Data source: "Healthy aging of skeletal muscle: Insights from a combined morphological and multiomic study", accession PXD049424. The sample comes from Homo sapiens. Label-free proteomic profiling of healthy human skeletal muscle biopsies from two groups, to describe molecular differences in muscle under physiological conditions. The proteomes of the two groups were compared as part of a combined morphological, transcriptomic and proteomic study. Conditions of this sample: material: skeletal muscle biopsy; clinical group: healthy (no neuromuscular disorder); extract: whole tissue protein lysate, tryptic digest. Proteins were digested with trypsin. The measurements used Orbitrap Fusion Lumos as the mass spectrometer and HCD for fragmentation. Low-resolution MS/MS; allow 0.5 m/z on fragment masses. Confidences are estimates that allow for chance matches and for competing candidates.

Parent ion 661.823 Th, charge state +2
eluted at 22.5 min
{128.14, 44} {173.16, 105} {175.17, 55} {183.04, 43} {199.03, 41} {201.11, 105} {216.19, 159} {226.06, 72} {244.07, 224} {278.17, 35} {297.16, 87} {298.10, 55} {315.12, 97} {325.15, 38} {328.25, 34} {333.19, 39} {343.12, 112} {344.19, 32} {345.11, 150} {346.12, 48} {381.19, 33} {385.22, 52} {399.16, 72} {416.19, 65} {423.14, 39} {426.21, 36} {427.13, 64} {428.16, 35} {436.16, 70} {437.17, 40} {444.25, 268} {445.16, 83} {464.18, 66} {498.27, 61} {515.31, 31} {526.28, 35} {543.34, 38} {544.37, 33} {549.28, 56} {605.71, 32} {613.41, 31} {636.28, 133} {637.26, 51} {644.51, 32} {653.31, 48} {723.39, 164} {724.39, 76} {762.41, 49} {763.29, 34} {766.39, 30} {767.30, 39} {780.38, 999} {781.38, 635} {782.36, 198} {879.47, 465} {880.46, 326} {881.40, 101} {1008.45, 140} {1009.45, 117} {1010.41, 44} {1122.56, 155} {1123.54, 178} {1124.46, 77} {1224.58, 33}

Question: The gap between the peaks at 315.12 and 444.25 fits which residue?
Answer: The peaks are 129.13 apart, matching glutamate (E) with residue mass 129.04.

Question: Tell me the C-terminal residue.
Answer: Arginine, written R.

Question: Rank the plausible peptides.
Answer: VTNEVGSSICSAR
Chance of being right: 99%

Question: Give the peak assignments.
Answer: 175.17: y1, 333.19: y3, 436.16: y4, 549.28: y5, 636.28: y6, 723.39: y7, 780.38: y8, 879.47: y9, 1008.45: y10, 1122.56: y11, 201.11: b2, 315.12: b3, 444.25: b4, 543.34: b5, 762.41: y8-H2O, 183.04: b2-H2O, 297.16: b3-H2O, 426.21: b4-H2O, 427.13: b4-NH3, 526.28: b5-NH3, 173.16: a2, 416.19: a4, 515.31: a5, 445.16: b4 M+1, 637.26: y6 M+1, 724.39: y7 M+1, 781.38: y8 M+1, 880.46: y9 M+1

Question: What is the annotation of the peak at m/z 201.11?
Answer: m/z 201.11 is labelled b2, which refers to the first 2 residues (VT), charge 1+.